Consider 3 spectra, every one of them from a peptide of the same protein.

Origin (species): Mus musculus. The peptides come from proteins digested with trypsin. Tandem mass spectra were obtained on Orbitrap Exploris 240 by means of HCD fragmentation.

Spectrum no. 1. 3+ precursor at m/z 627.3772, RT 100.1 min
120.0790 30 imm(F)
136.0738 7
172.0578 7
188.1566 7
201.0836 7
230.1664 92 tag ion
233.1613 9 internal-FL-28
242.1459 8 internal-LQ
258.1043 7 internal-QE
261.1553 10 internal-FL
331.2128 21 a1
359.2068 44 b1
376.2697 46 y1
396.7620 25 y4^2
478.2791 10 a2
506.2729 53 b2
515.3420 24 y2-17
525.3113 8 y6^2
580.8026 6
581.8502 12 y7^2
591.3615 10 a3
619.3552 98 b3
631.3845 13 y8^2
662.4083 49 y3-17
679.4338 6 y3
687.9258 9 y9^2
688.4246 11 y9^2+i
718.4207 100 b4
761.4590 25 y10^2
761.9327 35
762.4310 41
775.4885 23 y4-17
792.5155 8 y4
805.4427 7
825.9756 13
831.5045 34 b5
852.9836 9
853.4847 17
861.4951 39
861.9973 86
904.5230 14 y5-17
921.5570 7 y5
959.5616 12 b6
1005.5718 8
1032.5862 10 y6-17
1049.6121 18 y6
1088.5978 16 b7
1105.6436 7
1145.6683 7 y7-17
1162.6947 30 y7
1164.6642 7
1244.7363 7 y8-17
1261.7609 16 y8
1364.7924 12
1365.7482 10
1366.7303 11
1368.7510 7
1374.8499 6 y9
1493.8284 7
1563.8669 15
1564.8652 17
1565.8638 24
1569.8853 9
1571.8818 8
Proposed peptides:
- (tmt)-EFLVLQEIFRK(tmt), 0.99

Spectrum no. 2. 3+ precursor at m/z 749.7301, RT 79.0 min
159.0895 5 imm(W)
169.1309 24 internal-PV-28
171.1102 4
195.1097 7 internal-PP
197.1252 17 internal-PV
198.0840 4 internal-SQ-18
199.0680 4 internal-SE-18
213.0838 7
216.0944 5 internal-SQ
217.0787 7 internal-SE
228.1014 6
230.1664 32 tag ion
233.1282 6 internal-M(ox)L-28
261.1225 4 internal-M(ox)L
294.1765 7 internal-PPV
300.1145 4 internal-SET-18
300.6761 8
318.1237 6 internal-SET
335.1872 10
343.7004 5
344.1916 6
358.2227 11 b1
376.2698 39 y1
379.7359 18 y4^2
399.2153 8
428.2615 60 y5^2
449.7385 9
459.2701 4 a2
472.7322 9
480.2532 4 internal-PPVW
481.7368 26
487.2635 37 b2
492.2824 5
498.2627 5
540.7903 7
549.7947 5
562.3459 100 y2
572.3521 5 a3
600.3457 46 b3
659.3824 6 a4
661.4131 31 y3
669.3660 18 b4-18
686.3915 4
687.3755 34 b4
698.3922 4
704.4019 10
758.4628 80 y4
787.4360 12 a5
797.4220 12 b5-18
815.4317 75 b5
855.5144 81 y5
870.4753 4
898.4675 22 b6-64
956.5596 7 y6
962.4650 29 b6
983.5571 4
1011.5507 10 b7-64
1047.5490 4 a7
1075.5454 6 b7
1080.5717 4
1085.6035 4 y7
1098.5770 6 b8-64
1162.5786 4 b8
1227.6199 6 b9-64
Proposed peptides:
- (tmt)-QELSQM(ox)LSETPPVWK(tmt), 0.99

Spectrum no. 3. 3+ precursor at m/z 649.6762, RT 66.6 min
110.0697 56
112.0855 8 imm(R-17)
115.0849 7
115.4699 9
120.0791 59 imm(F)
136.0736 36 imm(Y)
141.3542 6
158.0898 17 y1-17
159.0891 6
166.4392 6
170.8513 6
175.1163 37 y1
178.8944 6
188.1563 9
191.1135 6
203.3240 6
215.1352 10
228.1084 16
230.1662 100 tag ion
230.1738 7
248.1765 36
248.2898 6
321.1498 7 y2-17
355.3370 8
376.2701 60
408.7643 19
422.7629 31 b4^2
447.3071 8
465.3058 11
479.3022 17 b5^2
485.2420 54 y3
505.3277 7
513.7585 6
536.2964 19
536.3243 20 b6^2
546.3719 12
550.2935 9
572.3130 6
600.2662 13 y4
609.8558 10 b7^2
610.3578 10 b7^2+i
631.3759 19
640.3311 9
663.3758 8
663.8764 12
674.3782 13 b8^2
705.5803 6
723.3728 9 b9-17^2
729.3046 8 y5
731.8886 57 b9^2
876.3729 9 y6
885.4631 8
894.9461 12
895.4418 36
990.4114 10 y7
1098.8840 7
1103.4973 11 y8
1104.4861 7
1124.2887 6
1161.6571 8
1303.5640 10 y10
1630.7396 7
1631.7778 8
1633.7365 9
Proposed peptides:
- (tmt)-GK(tmt)AELNFEDFYR, 0.99

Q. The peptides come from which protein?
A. Calcium uptake protein 3, mitochondrial (Micu3, Q9CTY5).

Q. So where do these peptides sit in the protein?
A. QELSQMLSETPPVWK (182-196), EFLVLQEIFRK (249-259), GKAELNFEDFYR (344-355).

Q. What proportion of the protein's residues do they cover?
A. 38 of 523 residues; coverage 7%.